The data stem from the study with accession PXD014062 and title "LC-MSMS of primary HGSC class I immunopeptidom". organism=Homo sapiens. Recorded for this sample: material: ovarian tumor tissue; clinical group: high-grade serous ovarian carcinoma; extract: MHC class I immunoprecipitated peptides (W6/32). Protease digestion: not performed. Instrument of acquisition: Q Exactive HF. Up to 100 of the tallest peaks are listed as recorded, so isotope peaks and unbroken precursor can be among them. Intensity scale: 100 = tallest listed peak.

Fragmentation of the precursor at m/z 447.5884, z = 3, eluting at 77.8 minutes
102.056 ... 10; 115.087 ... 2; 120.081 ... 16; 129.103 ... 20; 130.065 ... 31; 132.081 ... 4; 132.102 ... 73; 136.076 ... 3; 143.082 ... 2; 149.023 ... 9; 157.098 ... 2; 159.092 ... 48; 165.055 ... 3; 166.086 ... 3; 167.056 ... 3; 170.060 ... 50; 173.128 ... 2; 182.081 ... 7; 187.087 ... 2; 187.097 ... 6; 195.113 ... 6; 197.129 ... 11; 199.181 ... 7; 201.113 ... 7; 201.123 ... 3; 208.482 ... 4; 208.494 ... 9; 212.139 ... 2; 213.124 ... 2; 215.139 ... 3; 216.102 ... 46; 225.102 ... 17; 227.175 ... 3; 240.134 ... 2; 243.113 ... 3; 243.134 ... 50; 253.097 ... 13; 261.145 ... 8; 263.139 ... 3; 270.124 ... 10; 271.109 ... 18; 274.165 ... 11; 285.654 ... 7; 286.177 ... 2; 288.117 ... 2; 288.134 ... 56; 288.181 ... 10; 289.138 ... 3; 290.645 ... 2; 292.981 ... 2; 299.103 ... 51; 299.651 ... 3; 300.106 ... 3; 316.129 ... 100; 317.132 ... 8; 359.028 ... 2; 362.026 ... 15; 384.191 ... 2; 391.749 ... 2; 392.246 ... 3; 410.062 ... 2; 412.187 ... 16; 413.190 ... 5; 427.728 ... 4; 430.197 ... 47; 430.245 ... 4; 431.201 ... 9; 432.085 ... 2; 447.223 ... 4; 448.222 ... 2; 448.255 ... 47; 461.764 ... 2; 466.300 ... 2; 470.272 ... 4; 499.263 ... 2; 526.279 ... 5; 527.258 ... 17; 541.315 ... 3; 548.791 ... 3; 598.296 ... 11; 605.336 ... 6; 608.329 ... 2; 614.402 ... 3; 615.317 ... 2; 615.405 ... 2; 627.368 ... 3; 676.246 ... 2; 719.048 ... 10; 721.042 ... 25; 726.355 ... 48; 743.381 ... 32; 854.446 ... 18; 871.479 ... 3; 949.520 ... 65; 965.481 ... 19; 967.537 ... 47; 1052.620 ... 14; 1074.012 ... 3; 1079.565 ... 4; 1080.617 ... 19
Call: SPRGEAQKLLEL
Est. probability: 99%
Alternatives: none
Calculated mass: 1339.7460 Da; Precursor mass error: -1.9 ppm; Share of listed intensity explained: 30%; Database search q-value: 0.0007; Precursor neutral mass: 1339.743 Da; Stretches of unproven order: P2-E5
Assignments: 132.10 y1+ | 261.15 y2+ | 627.37 y11++ | 527.26 b5+ | 598.30 b6+ | 299.65 b6++ | 726.36 b7+ | 854.45 b8+ | 427.73 b8++ | 967.54 b9+ | 1080.62 b10+ | 605.34 b11++ | 243.13 y2-H2O+ | 290.65 b6-H2O++ | 949.52 b9-H2O+ | 157.10 a2+ | 499.26 a5+ | 1052.62 a10+ | 102.06 imm(E)